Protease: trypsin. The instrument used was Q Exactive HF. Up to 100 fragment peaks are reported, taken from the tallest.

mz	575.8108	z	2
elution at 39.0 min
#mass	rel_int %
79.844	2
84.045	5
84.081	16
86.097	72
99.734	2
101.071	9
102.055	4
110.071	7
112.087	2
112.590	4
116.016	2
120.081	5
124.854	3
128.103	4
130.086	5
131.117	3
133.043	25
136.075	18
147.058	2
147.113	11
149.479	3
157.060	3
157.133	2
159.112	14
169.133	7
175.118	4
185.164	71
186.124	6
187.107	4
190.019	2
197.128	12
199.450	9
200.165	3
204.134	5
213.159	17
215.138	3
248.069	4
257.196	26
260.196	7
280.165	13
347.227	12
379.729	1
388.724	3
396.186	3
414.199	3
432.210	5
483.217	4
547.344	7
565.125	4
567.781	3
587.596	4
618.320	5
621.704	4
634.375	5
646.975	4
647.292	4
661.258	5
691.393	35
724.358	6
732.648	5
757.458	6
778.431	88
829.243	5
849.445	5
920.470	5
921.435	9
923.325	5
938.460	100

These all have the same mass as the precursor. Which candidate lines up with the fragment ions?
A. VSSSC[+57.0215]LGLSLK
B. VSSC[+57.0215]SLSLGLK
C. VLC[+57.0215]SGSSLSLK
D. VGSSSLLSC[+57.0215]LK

The answer is C. Matched ions (b and y): 4 for A, 3 for B, 9 for C and 2 for D.

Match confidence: 99%
Peak assignments: 147.113 y1 | 260.196 y2 | 347.227 y3 | 547.344 y5 | 634.375 y6 | 691.393 y7 | 778.431 y8 | 938.460 y9 | 213.159 b2 | 130.086 y1-NH3 | 921.435 y9-NH3 | 185.164 a2 | 248.069 C[+57.0215]S internal | 84.081 immonium K-NH3 | 86.097 immonium L/I | 133.043 immonium C(cam)